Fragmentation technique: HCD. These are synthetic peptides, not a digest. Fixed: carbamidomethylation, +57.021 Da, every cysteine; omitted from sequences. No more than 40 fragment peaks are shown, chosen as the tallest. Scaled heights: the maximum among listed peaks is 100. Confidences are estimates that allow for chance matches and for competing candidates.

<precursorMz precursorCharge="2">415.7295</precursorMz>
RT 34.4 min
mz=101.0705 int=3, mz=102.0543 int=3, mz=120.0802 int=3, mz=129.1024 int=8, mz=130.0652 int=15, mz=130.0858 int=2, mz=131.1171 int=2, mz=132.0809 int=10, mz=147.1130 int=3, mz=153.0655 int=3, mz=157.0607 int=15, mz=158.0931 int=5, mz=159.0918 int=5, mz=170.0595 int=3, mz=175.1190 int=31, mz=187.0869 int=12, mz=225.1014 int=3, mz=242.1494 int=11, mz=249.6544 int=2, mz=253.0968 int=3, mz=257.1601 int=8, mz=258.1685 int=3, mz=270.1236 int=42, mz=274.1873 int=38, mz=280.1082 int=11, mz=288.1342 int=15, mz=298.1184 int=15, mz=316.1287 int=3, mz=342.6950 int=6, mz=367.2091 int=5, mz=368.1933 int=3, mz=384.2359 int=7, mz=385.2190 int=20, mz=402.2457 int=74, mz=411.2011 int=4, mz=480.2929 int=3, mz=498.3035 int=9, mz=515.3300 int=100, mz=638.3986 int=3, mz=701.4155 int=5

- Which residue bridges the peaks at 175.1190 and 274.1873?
  The observed gap, 99.0683, agrees with the residue mass of valine (V), 99.0684.

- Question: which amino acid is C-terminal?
  Arginine (R)

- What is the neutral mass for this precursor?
  The neutral mass is 829.444 Da, from (m/z − 1.00728) × 2.

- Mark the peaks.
  y1 175.12; y2 274.19; y3 402.25; y4 515.33; y4^2 258.17; y5 701.42; b2 316.13; y1-17 158.09; y2-17 257.16; y3-18 384.24; y3-17 385.22; y4-17 498.30; y4-17^2 249.65; y5-17^2 342.70; b2-18 298.12; b3-18 411.20; a1 102.05; a2 288.13; int(LQ) 242.15; Q immonium 101.07; W immonium 159.09

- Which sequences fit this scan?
  1. EWLQVR, probability 0.99

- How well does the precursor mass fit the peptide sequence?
  We calculate m/z 415.7296, so the error is -0.2 ppm.

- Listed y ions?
  y1, y2, y3, y4 and y5.

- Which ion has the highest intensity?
  Ion y4 is the peak at m/z 515.3300: the last 4 residues (LQVR), charge 1+.

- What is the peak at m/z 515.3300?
  Ion: y4. m/z: 515.3300. Corresponds to the last 4 residues (LQVR), charge 1+.